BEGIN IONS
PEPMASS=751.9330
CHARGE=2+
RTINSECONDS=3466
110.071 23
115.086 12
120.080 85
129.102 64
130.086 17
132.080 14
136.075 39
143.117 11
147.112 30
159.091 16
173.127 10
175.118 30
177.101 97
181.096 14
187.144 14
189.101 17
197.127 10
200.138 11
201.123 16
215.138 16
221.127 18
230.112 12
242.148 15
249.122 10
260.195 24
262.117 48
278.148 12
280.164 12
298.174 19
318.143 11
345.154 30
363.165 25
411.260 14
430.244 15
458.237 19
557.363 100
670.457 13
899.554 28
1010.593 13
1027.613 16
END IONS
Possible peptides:
- [Carbamidomethyl]-FGTLQTQIPTVIK, 0.70
Observed mass: 1501.851 Da
Fragment matches: 120.08: F immonium | 129.10: y1-18 | 130.09: y1-17 | 147.11: y1 | 173.13: internal-TV-28 | 177.10: a1 | 187.14: internal-TL-28 | 197.13: internal-TL-18 | 201.12: internal-TV | 215.14: internal-TL | 230.11: internal-QT | 242.15: internal-LQ | 260.20: y2 | 262.12: b2 | 280.16: internal-PTV-18 | 298.17: internal-PTV | 345.15: b3-18 | 363.17: b3 | 411.26: internal-IPTV | 458.24: b4-18 | 557.36: y5 | 899.55: y8 | 1010.59: y9-17 | 1027.61: y9

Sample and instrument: The biological material was derived from Phaeodactylum tricornutum. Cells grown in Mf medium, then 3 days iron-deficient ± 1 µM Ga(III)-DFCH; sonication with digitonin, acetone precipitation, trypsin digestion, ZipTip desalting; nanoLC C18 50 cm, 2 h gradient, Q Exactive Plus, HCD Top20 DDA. Conditions of this sample: material: cells. Protease: trypsin. The mass spectrometer used for acquisition was Q Exactive Plus.